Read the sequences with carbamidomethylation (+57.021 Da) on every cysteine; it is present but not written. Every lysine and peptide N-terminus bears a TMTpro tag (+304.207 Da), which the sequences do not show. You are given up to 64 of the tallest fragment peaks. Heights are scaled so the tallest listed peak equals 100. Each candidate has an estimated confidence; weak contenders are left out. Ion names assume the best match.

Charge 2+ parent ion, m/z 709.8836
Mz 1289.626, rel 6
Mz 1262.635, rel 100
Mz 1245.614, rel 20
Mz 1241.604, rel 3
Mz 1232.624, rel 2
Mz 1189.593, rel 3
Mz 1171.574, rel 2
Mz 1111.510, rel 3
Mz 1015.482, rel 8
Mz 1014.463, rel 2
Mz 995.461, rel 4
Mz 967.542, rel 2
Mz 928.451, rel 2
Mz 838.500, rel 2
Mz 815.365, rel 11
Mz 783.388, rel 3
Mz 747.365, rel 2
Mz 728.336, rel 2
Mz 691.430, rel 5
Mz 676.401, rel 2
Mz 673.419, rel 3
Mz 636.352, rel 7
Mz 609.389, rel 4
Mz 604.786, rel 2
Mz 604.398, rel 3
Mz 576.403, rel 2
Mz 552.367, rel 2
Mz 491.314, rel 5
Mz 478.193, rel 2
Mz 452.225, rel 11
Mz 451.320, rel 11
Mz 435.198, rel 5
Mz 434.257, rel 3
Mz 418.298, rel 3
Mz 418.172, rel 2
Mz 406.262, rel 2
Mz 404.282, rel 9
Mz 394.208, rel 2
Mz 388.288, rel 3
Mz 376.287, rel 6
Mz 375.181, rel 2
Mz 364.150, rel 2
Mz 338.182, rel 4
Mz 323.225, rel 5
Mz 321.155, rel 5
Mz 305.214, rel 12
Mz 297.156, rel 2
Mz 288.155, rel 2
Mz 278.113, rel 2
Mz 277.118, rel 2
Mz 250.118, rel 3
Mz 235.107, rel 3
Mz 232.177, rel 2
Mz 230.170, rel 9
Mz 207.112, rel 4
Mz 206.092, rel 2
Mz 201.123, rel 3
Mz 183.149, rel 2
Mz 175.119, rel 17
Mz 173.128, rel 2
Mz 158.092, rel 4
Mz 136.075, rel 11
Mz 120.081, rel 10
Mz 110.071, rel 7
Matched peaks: 175.12 [y1 +R], 338.18 [y2 +Y], 452.23 [y3 +N], 728.34 [y5 +FE], 815.37 [y6 +S], 928.45 [y7 +I], 1015.48 [y8 +S], 404.28 [b1 +V], 491.31 [b2 +S], 604.40 [b3 +I], 691.43 [b4 +S], 838.50 [b5 +F], 967.54 [b6 +E], 158.09 [y1-NH3], 321.16 [y2-NH3], 435.20 [y3-NH3], 673.42 [b4-H2O], 376.29 [a1], 576.40 [a3], 288.16 [internal SIS], 364.15 [internal SFE], 478.19 [internal SFEN], 120.08 [immonium F], 136.08 [immonium Y], 305.21 [tag ion]
Call: VSISFENYR
Reliability: 99%
Close rivals: none
Mods: only the fixed ones; Chemical formula: C58[13C]7H100N14[15N]2O19; Precursor error: +0.0 ppm; Matched intensity: 38%; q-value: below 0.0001; From protein: Serine/threonine-protein kinase RIO3 (Riok3, Q9DBU3); Organism: Mus musculus; Neutral mass: 1417.753 Da; Order taken from the database: none
Probable second peptide in the scan: TTEM(+15.99)ETIYDLGTK [z=3] - 451.32 [y1], 552.37 [y2], 609.39 [y3], 636.35 [b3], 783.39 [b4], 1289.63 [b8]

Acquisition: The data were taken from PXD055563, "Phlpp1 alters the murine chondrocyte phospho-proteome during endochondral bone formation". The sample is from Mus musculus. Proteins were cut into peptides with trypsin. The data come from Orbitrap Fusion Lumos.